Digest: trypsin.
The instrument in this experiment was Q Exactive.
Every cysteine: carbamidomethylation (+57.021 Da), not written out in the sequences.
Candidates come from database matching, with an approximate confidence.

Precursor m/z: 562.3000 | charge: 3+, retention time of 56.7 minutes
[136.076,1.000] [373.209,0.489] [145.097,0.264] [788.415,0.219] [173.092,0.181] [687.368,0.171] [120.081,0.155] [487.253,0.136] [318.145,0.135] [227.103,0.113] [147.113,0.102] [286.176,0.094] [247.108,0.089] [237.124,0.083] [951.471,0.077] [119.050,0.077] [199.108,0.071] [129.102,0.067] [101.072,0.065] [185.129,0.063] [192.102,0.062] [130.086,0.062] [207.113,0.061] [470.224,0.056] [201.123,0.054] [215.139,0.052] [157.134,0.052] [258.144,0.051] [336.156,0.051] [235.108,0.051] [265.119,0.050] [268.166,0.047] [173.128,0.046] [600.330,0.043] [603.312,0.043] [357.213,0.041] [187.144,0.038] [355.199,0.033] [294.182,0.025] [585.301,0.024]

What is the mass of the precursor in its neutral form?
1683.878 Da, found by subtracting 1.00728 from the m/z and multiplying the difference by 3.

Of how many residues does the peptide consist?
The peptide is 15 residues long.

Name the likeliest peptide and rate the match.
1. TAIAYTLYTSLNPEK	almost certain

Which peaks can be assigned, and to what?
147.113 y1 | 373.209 y3 | 487.253 y4 | 600.330 y5 | 687.368 y6 | 788.415 y7 | 951.471 y8 | 173.092 b2 | 286.176 b3 | 357.213 b4 | 129.102 y1-H2O | 130.086 y1-NH3 | 258.144 y2-H2O | 355.199 y3-H2O | 470.224 y4-NH3 | 268.166 b3-H2O | 603.312 b6-H2O | 145.097 a2 | 157.134 int AI-CO | 173.128 int SL-CO | 185.129 int AI | 187.144 int TL-CO | 199.108 int PE-CO | 201.123 int SL | 207.113 int AY-CO | 215.139 int TL | 227.103 int PE | 235.108 int AY | 237.124 int YT-CO | 247.108 int YT-H2O | 265.119 int YT | 318.145 int AYT-H2O | 336.156 int AYT | 136.076 imm. Y